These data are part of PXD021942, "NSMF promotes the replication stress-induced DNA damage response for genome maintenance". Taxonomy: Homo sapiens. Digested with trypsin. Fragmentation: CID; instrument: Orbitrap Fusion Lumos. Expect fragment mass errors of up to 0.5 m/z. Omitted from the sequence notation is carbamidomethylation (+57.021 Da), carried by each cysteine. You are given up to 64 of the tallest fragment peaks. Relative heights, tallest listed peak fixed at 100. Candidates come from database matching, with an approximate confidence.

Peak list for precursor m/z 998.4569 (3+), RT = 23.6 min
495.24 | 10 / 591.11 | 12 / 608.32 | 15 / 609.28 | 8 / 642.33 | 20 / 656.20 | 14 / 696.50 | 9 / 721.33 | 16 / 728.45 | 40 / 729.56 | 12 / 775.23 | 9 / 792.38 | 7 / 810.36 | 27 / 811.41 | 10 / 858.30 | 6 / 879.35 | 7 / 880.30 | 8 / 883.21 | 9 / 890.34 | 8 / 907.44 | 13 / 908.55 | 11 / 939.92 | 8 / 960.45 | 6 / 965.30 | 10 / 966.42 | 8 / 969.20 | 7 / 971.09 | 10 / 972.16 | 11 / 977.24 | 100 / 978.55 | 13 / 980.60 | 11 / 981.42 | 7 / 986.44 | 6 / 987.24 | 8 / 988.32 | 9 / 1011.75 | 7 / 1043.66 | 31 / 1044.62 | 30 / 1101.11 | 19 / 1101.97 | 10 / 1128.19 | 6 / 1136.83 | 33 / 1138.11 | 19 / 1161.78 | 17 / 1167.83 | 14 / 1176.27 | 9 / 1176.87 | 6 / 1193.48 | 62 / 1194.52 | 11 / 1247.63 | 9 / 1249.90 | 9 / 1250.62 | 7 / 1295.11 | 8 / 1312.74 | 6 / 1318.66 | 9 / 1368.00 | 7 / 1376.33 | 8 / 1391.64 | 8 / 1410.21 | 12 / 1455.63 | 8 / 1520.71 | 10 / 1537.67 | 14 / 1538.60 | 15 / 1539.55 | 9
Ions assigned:
  642.33 y5
  810.36 y7
  1455.63 y13
  883.21 y16++
  1043.66 y19++
  1101.11 y20++
  1136.83 y21++
  1193.48 y22++
  1249.90 y23++
  495.24 b5
  608.32 b6
  721.33 b7
  792.38 b8
  907.44 b9
  978.55 b10
  1537.67 b15
  1176.27 b23++
  728.45 b21+++ or y13++
  890.34 b18++ or b9-NH3
  811.41 y7 13C
  1538.60 b15 13C
Interpretation: NGADHLLADAYSGHDGSPEM[Oxidation]QPAPQNKR picked at isotope +1 (tentative) / NGADHLLADAYSGHDGSPEM[Oxidation]Q[Deamidated]PAPQNKR (speculative)